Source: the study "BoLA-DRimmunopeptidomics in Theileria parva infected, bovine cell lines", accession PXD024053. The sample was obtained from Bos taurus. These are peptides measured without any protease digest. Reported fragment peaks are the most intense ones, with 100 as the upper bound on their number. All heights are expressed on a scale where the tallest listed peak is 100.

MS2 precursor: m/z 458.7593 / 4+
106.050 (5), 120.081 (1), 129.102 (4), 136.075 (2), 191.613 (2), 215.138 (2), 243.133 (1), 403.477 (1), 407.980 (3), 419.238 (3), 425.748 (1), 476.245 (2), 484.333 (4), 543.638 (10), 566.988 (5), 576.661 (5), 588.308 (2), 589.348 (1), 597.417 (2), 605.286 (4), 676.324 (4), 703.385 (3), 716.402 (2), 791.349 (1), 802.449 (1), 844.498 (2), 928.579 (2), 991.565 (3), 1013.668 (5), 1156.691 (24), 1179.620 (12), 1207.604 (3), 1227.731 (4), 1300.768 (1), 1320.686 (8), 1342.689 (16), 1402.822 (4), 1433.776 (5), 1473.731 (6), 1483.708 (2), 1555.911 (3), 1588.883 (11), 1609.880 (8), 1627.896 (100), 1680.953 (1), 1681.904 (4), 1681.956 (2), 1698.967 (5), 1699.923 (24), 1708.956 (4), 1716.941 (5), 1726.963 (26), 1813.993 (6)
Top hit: RKNILRFLDAERDVS [near certain]
Modified residues: none
Calculated monoisotopic mass: 1831.0064 Da
Precursor mass error: +0.9 ppm
Bonds covered: 10 of 14
Protein match: CMP-N-acetylneuraminate-poly-alpha-2,8-sialyltransferase (ST8SIA4, Q6ZXC9)
Matched peaks:
106.050,y1
120.081,Imm-F
191.613,b3-17(2+)
476.245,y4
605.286,y5
676.324,y6
791.349,y7
928.579,b7
1156.691,b9
1207.604,y10
1227.731,b10
1320.686,y11
1433.776,y12
1609.880,b13-18
1627.896,b13
1698.967,a14
1708.956,b14-18
1726.963,b14
Probable co-eluting peptide: LENMYGMFKKVNARE [z=4] - b2 243.133, y5 588.308, y6 716.402, y7 844.498, y8 991.565, y10 1179.620, y11 1342.689, y12 1473.731